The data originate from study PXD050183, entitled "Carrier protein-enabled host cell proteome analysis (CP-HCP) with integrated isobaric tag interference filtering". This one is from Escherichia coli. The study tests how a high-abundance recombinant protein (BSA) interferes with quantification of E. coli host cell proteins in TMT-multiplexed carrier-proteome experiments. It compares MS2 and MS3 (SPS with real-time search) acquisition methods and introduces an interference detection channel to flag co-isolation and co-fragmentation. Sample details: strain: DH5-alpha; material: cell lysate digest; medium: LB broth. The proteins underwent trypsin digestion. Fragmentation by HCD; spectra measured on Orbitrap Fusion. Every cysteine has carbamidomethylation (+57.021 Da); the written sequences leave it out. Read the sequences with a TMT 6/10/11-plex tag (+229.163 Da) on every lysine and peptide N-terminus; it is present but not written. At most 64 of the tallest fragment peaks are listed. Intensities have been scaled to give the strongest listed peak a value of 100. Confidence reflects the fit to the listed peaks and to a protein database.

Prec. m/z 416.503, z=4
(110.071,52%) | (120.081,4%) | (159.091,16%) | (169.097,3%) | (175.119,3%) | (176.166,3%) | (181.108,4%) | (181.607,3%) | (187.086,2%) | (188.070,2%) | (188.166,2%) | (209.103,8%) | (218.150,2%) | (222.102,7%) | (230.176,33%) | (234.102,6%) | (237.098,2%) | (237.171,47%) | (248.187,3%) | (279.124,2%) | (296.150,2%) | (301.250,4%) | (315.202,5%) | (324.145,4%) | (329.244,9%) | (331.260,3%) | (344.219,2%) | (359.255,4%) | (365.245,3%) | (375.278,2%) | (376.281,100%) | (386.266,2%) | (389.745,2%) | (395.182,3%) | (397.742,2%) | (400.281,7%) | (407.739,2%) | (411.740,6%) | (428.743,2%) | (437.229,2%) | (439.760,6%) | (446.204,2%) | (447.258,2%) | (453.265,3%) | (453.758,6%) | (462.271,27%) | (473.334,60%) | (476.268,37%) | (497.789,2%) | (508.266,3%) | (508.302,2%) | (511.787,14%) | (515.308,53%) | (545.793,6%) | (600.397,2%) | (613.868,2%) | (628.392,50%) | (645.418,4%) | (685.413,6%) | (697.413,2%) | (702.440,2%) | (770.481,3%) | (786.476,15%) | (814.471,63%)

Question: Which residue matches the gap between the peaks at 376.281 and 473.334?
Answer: That is a gap of 97.053, so it matches proline (P) (residue mass 97.053).

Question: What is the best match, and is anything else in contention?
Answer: VADLWHAPAPK (99%)

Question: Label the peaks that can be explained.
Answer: 110.071 imm(H), 159.091 imm(W), 237.171 y2^2, 301.250 a1, 329.244 b1, 359.255 y1-17, 376.281 y1, 400.281 b2, 473.334 y2, 476.268 b6^2, 511.787 b7^2, 515.308 b3, 600.397 a4, 628.392 b4, 786.476 a5, 814.471 b5

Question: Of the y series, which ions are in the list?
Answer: y1 and y2.